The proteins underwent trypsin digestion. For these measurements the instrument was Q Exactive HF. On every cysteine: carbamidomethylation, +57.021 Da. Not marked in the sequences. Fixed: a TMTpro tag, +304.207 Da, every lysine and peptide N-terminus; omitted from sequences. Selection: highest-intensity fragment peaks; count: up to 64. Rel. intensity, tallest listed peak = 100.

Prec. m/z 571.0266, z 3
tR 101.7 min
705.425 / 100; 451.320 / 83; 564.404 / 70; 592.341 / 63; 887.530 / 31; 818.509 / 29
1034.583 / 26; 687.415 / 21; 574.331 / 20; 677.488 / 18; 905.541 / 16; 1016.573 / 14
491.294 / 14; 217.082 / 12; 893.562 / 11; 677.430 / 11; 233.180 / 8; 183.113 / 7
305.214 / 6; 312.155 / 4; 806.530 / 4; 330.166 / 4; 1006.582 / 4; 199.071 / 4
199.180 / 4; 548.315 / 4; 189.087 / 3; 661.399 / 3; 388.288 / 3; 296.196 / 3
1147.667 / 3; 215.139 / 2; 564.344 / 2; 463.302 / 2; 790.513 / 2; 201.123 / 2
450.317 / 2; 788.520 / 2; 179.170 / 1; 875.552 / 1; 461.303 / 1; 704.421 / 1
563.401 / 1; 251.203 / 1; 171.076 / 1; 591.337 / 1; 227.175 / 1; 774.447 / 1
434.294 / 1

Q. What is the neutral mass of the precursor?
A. 1710.058 Da [(m/z − 1.00728) × 3].

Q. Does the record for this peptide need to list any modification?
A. No.

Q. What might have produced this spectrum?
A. WTIISELLK
Confidence in the match: near certain, 99%

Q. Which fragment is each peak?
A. 183.113 is IS-H2O internal, 189.087 is SE-CO internal, 199.071 is SE-H2O internal, 199.180 is II-CO internal, 201.123 is IS internal, 215.139 is TI internal, 217.082 is SE internal, 227.175 is II internal, 305.214 is whole tag, 312.155 is ISE-H2O internal, 330.166 is ISE internal, 434.294 is y1-NH3, 451.320 is y1, 463.302 is a1, 491.294 is b1, 564.344 is a2, 564.404 is y2, 574.331 is b2-H2O, 592.341 is b2, 677.430 is a3, 677.488 is y3, 687.415 is b3-H2O, 705.425 is b3, 788.520 is y4-H2O, 790.513 is a4, 806.530 is y4, 818.509 is b4, 875.552 is y5-H2O, 887.530 is b5-H2O, 893.562 is y5, 905.541 is b5, 1006.582 is a6, 1016.573 is b6-H2O, 1034.583 is b6, 1147.667 is b7

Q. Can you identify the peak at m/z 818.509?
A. The ion at m/z 818.509 is b4, corresponding to the first 4 residues (WTII), charge 1+.